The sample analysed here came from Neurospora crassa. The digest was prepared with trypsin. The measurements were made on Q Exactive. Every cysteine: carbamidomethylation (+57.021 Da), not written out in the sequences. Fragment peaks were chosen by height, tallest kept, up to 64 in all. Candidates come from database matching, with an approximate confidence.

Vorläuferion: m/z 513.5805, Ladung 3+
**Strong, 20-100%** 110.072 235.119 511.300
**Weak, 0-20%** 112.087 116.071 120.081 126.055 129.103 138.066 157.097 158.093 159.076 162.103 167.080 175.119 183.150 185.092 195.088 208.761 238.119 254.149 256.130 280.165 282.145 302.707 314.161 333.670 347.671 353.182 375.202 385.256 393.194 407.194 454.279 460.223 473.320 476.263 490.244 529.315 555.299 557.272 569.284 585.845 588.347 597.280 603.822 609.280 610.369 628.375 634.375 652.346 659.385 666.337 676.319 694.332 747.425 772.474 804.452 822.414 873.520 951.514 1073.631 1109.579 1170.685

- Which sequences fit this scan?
  1. HPPSAFGHVGS[+79.9663]PLR - very strong, 99%

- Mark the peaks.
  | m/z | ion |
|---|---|
| 175.119 | y_1 |
| 385.256 | y_3 |
| 609.280 | y_5 |
| 235.119 | b_2 |
| 490.244 | b_5 |
| 694.332 | b_7 |
| 347.671 | b_7(2+) |
| 158.093 | y_1-NH3 |
| 454.279 | y_4-H3PO4 |
| 511.300 | y_5-H3PO4 |
| 610.369 | y_6-H3PO4 |
| 747.425 | y_7-H3PO4 |
| 804.452 | y_8-H3PO4 |
| 951.514 | y_9-H3PO4 |
| 476.263 | y_9-H3PO4(2+) |
| 1109.579 | y_11-H3PO4 |
| 555.299 | y_11-H3PO4(2+) |
| 603.822 | y_12-H3PO4(2+) |
| 652.346 | y_13-H3PO4(2+) |
| 314.161 | b_3-H2O |
| 676.319 | b_7-H2O |
| 407.194 | b_8-H2O(2+) |
| 666.337 | a_7 |
| 129.103 | internal-VG-CO |
| 157.097 | internal-VG |
| 159.076 | internal-SA |
| 167.080 | internal-PS-H2O |
| 185.092 | internal-PS |
| 195.088 | internal-GH |
| 238.119 | internal-PSA-H2O |
| 256.130 | internal-PSA |
| 282.145 | internal-PPS |
| 353.182 | internal-PPSA |
| 460.223 | internal-PSAFG |
| 557.272 | internal-PPSAFG |
| 597.280 | internal-PSAFGH |
| 110.072 | immonium H |
| 112.087 | immonium R-NH3 |
| 120.081 | immonium F |

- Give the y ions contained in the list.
  y1, y3 and y5.

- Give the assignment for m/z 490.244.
  m/z 490.244 is b_5: the first 5 residues (HPPSA), charge 1+.

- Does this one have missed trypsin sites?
  It has none.

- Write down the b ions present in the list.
  b2, b5 and b7.